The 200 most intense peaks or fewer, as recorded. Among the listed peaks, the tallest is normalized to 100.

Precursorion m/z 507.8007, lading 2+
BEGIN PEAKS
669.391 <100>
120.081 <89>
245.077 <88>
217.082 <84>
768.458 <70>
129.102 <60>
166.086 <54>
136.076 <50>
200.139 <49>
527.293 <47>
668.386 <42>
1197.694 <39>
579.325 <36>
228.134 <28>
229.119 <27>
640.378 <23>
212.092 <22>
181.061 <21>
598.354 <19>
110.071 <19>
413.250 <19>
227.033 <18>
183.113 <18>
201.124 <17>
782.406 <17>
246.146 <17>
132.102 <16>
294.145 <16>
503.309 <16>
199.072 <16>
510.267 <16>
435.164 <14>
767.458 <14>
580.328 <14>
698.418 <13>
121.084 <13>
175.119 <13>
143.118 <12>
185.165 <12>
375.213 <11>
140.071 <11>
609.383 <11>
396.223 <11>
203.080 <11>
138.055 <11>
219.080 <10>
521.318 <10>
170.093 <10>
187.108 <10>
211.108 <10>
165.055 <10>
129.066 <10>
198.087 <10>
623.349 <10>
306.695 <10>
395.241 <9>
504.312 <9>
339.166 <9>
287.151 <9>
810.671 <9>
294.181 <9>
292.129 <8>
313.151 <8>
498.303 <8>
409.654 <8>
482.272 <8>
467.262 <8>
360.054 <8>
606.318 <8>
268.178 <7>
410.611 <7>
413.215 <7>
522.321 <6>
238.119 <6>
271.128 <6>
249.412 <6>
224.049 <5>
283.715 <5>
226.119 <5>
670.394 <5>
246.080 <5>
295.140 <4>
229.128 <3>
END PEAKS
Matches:
- KANVNLKDL: secure
Mods: none | Monoisotopic mass: 1013.5869 Da | Intensity explained: 15% | Cleavages seen: 5 of 8 | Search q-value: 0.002 | Organism: Homo sapiens | Order taken from the database: K1-A2, N3-V4, K7-D8
Fragment ions: 200.14 is b2; 527.29 is b5; 229.12 is y2-H2O; 640.38 is b6; 413.25 is b4; 183.11 is b2-NH3; 132.10 is y1; 510.27 is b5-NH3; 396.22 is b4-NH3; 623.35 is b6-NH3; 395.24 is b4-H2O

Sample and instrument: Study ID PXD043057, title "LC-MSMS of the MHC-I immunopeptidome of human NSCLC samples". Sample source (organism): Homo sapiens. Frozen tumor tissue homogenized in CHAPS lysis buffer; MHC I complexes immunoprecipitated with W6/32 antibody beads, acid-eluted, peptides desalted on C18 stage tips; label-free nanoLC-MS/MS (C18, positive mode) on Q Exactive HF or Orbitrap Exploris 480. Recorded for this sample: material: lung tumor tissue; clinical group: non-small cell lung carcinoma; extract: MHC class I immunoprecipitation (W6/32), eluted peptides. Undigested sample; no protease applied.